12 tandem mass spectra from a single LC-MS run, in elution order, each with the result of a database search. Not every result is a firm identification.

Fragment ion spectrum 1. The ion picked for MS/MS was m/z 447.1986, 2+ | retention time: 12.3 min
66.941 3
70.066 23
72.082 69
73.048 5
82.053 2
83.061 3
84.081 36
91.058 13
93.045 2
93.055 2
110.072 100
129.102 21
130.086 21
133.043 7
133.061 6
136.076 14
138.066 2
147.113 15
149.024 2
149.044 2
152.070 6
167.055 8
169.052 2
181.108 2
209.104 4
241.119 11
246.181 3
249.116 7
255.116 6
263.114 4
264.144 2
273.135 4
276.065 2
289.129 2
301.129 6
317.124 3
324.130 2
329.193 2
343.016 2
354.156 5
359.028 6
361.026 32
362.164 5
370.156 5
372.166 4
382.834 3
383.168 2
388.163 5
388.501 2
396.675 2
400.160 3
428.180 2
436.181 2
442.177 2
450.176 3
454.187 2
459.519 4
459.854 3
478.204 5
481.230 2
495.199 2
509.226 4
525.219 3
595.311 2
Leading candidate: unassigned

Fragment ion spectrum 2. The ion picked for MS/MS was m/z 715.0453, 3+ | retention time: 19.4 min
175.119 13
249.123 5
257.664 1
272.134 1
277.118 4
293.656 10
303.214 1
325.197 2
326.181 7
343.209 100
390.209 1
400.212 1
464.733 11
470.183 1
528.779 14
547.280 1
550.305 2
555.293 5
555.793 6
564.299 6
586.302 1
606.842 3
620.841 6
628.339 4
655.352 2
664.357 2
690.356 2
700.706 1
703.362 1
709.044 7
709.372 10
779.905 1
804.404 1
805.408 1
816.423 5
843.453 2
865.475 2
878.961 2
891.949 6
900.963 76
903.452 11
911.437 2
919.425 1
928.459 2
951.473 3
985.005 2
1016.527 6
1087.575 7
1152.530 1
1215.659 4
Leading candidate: SNLASQAVMRRIGM[Oxidation]TPAPAR
P(correct): 35%
Also possible: SNLASQAVM[Oxidation]RRIGMTPAPAR - 10%
The fragments leave the site open.
Peaks accounted for, assuming the first: 175.119 -> y1 | 325.197 -> y3-H2O | 326.181 -> y3-NH3 | 343.209 -> y3 | 709.044 -> precursor-H2O+++ | 709.372 -> precursor-NH3+++ | 891.949 -> b17-H2O++ | 900.963 -> b17++ | 985.005 -> b19++

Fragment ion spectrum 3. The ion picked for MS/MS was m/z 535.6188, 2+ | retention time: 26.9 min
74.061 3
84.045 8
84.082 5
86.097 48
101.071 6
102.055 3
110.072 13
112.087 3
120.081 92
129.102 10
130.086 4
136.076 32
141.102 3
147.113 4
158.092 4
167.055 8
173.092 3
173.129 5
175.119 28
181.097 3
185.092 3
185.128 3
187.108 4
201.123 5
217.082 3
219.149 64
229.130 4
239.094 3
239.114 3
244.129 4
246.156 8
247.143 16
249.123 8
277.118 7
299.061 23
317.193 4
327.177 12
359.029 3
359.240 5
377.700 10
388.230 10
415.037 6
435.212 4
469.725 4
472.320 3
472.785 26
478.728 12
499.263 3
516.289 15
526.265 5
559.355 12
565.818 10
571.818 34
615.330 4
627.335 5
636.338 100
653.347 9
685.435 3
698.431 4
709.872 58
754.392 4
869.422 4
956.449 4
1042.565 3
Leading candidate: no confident match

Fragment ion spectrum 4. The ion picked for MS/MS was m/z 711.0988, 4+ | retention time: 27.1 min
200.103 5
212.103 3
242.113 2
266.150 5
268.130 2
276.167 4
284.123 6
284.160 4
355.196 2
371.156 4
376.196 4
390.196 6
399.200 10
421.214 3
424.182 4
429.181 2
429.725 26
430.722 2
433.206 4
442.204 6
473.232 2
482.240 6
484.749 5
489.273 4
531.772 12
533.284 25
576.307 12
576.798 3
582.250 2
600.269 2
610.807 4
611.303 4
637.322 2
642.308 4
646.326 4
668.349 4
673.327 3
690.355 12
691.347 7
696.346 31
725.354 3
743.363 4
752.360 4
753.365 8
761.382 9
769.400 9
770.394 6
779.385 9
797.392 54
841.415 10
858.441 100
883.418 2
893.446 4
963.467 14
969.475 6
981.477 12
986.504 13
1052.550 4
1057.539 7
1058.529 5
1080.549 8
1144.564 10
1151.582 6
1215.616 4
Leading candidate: no peptide assigned

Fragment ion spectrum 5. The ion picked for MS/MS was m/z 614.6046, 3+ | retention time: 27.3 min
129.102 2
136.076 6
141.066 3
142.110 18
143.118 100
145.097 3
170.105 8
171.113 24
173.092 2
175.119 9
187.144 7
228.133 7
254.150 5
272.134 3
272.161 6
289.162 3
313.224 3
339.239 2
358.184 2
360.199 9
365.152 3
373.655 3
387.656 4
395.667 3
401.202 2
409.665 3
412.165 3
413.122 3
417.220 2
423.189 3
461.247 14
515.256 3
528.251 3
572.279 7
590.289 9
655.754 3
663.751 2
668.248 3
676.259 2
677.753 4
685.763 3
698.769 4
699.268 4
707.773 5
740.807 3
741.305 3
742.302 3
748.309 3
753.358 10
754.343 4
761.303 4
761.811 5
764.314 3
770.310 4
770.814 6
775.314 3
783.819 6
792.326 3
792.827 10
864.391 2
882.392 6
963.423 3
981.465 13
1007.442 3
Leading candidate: unknown

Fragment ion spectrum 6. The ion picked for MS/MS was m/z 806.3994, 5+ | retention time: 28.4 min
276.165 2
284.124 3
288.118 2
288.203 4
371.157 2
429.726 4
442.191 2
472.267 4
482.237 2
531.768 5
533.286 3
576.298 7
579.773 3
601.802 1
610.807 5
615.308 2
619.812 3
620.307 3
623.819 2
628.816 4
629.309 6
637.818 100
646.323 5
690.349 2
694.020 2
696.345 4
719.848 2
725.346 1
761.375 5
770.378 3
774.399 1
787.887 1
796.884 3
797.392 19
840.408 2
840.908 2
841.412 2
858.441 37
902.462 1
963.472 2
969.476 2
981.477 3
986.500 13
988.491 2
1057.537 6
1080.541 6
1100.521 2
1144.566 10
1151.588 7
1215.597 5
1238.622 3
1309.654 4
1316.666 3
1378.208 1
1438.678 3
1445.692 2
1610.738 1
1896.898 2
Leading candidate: not identified

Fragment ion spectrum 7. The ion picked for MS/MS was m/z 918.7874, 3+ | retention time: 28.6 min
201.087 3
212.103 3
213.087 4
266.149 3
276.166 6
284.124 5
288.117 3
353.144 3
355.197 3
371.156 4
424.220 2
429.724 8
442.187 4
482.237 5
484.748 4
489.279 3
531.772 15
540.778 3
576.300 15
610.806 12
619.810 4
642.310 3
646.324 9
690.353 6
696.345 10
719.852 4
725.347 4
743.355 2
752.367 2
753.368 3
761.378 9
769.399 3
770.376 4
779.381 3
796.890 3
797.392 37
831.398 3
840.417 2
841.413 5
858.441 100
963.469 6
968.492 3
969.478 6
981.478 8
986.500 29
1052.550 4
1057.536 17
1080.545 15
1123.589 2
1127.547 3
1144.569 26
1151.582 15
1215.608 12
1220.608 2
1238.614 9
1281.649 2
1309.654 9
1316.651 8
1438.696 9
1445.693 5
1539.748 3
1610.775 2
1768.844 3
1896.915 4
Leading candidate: no reliable match

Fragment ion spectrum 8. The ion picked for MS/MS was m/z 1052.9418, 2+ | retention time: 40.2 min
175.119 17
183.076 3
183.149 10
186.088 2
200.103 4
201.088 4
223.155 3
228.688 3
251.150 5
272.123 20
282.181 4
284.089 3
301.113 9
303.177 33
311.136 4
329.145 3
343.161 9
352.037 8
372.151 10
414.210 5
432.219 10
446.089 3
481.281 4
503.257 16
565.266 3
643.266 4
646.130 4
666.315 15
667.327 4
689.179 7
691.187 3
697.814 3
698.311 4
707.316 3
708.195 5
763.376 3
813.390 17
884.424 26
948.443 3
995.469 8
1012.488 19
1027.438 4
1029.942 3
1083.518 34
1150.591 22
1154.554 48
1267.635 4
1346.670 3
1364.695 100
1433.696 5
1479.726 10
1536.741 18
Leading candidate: no reliable match

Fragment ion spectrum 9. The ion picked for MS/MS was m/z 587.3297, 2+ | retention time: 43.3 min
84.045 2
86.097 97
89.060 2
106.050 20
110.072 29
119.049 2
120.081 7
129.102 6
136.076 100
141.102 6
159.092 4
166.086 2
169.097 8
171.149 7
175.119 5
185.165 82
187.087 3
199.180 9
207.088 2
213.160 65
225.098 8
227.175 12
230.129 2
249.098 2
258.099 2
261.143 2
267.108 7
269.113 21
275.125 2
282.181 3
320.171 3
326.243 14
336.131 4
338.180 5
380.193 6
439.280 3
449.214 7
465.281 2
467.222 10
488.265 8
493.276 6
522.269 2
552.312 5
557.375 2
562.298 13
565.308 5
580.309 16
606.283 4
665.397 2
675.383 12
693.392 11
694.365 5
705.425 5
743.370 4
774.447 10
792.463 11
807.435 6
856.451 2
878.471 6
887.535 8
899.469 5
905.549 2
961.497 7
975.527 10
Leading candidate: VVPALEGLGYR
P(correct): 40%
Also possible: -
Peaks accounted for: 84.045 -> Imm-E-H2O | 86.097 -> Imm-L/I | 136.076 -> Imm-Y | 171.149 -> a2 | 175.119 -> y1 | 282.181 -> internal PAL | 320.171 -> y2-H2O | 338.180 -> y2 | 488.265 -> y9++ | 565.308 -> y5 | 807.435 -> y7 | 878.471 -> y8 | 975.527 -> y9

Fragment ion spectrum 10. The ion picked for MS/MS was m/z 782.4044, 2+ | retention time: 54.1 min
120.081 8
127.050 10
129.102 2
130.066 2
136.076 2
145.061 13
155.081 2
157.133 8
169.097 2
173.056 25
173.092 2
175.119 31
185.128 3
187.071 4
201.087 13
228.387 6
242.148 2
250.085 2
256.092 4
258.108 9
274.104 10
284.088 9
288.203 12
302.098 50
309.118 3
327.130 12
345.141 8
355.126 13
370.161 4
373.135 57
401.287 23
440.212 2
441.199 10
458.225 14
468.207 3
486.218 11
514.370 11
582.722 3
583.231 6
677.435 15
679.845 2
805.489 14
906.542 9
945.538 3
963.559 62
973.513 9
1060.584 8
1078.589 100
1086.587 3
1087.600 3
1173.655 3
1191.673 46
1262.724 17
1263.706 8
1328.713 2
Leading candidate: unassigned

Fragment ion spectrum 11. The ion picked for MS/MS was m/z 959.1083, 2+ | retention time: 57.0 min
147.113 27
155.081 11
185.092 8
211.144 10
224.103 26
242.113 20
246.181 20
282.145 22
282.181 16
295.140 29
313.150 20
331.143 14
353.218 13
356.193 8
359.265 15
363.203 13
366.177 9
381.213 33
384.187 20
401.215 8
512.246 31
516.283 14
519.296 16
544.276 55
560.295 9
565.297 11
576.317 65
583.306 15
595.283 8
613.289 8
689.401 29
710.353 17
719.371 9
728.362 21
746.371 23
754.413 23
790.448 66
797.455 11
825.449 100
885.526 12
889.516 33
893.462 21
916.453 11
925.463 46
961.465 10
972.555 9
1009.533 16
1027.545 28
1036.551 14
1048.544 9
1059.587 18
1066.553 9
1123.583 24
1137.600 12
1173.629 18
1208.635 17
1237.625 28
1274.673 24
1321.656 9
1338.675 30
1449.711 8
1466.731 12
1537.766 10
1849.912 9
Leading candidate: none found
A peptide near this m/z would explain some peaks: TTPPSVYPLAPGSAAQTNSM[Oxidation]VTLGC[Carbamidomethyl]LVK (3+), giving 147.113 -> y1 | 246.181 -> y2 | 359.265 -> y3 | 519.296 -> y4 | 576.317 -> y5 | 583.306 -> b6 | 689.401 -> y6 | 746.371 -> b7 | 790.448 -> y7 | 889.516 -> y8 | 1027.545 -> b10 | 1036.551 -> y9 | 1123.583 -> y10 | 1237.625 -> y11 | 1338.675 -> y12 | 1466.731 -> y13 | 1537.766 -> y14 | 1849.912 -> y18

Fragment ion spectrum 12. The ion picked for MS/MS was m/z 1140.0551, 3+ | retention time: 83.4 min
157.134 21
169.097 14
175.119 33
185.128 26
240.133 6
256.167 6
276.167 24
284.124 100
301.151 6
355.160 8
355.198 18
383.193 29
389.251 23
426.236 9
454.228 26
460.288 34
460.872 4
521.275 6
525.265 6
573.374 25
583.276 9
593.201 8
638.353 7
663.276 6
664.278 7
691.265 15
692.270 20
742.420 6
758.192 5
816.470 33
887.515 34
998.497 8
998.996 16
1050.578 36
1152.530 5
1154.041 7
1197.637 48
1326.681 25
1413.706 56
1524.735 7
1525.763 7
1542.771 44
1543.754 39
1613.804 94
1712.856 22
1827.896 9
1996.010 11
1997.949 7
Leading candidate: unassigned

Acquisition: The material is from Caulobacter vibrioides. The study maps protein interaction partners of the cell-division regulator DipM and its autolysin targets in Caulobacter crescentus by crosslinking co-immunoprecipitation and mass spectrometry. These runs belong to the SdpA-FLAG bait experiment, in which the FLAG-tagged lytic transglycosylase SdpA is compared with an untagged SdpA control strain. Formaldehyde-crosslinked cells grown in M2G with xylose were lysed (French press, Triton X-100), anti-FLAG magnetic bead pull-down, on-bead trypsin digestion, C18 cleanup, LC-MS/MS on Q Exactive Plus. Sample conditions: strain: NA1000 derivative; material: cells; extract: anti-FLAG co-immunoprecipitation after formaldehyde crosslinking. Protein cleavage by trypsin. Note that the data were acquired on Q Exactive Plus with HCD fragmentation.